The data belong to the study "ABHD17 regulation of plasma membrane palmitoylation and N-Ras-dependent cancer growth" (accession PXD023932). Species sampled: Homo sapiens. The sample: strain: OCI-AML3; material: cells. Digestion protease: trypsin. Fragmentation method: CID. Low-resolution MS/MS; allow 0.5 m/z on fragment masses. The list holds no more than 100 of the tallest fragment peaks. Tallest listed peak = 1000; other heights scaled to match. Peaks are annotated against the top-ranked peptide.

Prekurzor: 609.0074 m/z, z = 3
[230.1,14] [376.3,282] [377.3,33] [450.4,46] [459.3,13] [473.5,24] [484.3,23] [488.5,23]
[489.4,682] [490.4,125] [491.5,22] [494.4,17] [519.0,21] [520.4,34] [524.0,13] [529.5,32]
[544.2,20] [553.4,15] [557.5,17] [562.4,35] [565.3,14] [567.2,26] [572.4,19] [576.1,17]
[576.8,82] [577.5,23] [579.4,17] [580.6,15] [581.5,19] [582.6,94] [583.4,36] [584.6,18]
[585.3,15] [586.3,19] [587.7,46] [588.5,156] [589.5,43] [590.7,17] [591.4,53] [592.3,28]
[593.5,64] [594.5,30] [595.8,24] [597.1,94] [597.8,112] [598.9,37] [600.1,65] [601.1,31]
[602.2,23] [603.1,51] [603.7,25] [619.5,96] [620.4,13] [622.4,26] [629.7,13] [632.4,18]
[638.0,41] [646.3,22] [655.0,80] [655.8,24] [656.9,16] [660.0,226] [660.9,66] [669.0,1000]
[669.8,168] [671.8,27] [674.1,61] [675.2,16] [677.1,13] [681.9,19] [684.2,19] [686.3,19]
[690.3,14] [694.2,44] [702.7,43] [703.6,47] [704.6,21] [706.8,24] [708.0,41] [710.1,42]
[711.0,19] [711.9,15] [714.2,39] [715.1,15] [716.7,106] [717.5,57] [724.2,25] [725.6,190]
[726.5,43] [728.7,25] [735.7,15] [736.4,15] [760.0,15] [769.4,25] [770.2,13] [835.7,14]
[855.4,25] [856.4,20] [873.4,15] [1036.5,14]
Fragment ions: y1 (376.3) | y1 isotope (377.3) | y2 (489.4) | y2 isotope (490.4) | y3 (588.5) | y3 isotope (589.5) | b10(2+) (619.5) | b11-H2O(2+) (660.0) | b11(2+) (669.0) | b12-H2O(2+) (716.7) | b12(2+) (725.6)
Putative peptide: EEFRPTIYSNVIK[TMT6plex] [almost certain]
Share of listed intensity explained: 51% | Bonds covered: 3 of 12 | Protein's organism: Homo sapiens | Measured neutral mass: 1824.000 Da | Stretches of unproven order: E1-N10